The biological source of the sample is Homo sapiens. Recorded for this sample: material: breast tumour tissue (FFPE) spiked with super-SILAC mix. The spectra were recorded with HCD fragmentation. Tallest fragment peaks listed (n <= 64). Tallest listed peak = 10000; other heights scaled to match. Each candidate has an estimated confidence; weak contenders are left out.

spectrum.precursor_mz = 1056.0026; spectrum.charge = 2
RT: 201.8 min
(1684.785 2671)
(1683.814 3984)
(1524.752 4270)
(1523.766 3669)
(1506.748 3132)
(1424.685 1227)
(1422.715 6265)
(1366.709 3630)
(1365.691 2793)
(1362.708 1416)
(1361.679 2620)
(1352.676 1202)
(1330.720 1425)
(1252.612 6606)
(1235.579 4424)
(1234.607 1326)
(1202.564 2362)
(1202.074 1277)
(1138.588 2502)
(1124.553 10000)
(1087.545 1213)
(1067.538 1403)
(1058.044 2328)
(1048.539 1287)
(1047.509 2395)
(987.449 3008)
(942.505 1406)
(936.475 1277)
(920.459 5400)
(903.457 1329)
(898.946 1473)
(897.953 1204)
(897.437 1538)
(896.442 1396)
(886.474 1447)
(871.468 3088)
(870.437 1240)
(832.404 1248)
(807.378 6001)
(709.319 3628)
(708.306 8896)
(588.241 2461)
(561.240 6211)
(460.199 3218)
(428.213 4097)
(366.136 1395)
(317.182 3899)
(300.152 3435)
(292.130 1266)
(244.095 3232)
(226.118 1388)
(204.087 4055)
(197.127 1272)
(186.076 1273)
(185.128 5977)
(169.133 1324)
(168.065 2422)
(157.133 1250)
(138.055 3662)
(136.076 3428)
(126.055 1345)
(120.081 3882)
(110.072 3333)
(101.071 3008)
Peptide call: LADQC(cam)TGLQGFLVFHSFGGG
Confidence: firm
Competing matches: n/a
Modified residues: carbamidomethylation on C5; Theoretical neutral mass: 2109.9942 Da; Precursor mass error: -1.7 ppm; Matched intensity: 56%; Residues whose order the peaks leave open: L1-A2, H15-G20
Fragment assignments: y6 at 561.24, y7 at 708.31, y8 at 807.38, y9 at 920.46, y10 at 1067.54, y11 at 1124.55, y12 at 1252.61, y13 at 1365.69, y14 at 1422.72, y15 at 1523.77, y16 at 1683.81, b2 at 185.13, b3 at 300.15, b4 at 428.21, b5 at 588.24, b9 at 987.45, y12-H2O at 1234.61, y12-NH3 at 1235.58, y15-NH3 at 1506.75, y17-H2O^2 at 897.44, a2 at 157.13, int(SFG) at 292.13, Q immonium at 101.07, H immonium at 110.07, F immonium at 120.08